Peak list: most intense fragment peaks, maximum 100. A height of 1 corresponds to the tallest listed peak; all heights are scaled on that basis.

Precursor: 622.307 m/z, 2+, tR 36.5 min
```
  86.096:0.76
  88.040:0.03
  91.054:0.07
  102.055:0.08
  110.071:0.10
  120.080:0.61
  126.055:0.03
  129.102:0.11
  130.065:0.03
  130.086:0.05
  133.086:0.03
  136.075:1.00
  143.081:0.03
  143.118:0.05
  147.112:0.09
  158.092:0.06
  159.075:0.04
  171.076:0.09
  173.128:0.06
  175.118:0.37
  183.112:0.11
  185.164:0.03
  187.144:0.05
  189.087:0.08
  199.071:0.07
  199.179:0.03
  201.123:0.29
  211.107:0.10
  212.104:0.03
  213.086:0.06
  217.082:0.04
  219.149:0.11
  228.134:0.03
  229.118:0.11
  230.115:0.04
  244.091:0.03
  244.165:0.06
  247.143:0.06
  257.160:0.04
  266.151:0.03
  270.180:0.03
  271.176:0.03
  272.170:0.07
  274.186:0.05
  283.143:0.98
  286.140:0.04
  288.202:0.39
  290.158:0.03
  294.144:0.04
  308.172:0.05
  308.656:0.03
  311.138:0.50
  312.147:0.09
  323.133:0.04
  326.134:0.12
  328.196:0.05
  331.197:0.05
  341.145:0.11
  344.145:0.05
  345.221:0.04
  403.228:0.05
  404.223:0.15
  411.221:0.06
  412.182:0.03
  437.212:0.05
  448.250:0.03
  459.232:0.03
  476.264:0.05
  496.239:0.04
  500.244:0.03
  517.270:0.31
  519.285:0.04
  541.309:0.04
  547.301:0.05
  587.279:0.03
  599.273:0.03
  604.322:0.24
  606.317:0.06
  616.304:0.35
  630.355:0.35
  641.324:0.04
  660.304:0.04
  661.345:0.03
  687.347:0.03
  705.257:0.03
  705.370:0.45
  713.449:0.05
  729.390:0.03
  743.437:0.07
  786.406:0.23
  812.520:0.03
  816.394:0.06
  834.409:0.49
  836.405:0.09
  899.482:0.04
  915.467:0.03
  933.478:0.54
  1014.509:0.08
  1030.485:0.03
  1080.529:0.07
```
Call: YFVETGAMAVR - 0.99
PTMs: none | Elemental formula: C56H86N14O16S | Monoisotopic mass: 1242.6067 Da | Explained intensity: 52% | Backbone bonds with an ion: 9 of 10 | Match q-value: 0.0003 | Source protein: T-complex protein 1 subunit alpha (TCP1, A0A8C0NFB2) | Protein positions: 299-309 | Observed mass: 1242.599 Da | Order taken from the database: Y1-F2
Labelled peaks:
175.12 → y1
274.19 → y2
345.22 → y3
476.26 → y4
547.30 → y5
604.32 → y6
705.37 → y7
834.41 → y8
933.48 → y9
311.14 → b2
158.09 → y1-17
257.16 → y2-17
328.20 → y3-17
459.23 → y4-17
816.39 → y8-18
915.47 → y9-18
283.14 → a2
159.08 → internal-TG
201.12 → internal-VE-28
211.11 → internal-VE-18
219.15 → internal-FV-28
229.12 → internal-VE
247.14 → internal-FV
102.06 → immonium E
120.08 → immonium F
136.08 → immonium Y

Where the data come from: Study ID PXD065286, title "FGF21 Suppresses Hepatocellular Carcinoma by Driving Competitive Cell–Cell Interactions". The sample under study is from Canis lupus familiaris. Sample details: strain: MDCK; material: cells; genotype: FLAG-tagged ASK1 stable expression with tetracycline-inducible Scrib shRNA; extract: biotin switch, anti-FLAG immunoprecipitation of ASK1, trypsin digest. The protein sample was treated with trypsin for digestion. Run on Q Exactive.